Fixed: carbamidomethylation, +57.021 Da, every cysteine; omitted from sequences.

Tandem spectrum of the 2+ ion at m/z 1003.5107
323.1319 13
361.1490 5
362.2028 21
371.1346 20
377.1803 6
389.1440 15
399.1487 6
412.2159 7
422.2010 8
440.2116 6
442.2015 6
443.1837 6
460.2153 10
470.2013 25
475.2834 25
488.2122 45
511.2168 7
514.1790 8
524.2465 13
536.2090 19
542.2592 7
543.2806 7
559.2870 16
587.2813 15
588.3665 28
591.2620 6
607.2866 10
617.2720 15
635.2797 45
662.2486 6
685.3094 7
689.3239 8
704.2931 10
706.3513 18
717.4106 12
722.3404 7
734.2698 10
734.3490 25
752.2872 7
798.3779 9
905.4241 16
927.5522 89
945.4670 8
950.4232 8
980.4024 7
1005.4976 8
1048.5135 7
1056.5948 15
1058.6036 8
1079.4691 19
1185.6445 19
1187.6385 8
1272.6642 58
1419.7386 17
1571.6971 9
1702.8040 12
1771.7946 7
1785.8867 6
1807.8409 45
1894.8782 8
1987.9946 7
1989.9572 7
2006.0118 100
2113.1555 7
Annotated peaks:
362.2028: y3
475.2834: y4
588.3665: y5
717.4106: y6
927.5522: y8
1056.5948: y9
1185.6445: y10
1272.6642: y11
1419.7386: y12
1807.8409: y16
440.2116: b5
587.2813: b6
734.3490: b7
950.4232: b9
1079.4691: b10
945.4670: y17-NH3^2+
422.2010: b5-H2O
412.2159: a5
559.2870: a6
706.3513: a7
2006.0118: prec
389.1440: int D(-18.01)GSF
511.2168: int FFSE
Ranking: {"VVD(-18.01)GSFFSEEPLELLSQK": 0.50, "VVDGS(-18.01)FFSEEPLELLSQK": 0.35}
The fragments leave the site open.
Organism: Mus musculus
Observed mass: 2005.007 Da

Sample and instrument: In terms of species, the sample is from Mus musculus. Sample details: material: sperm from caudal epididymis; time: 8 weeks old; multiplexed genotypes: Tmem232 knockout and wild type. The protease used was trypsin. Acquisition was done on timsTOF Pro. Fragment peaks have been charge-reduced to 1+ wherever their charge could be determined.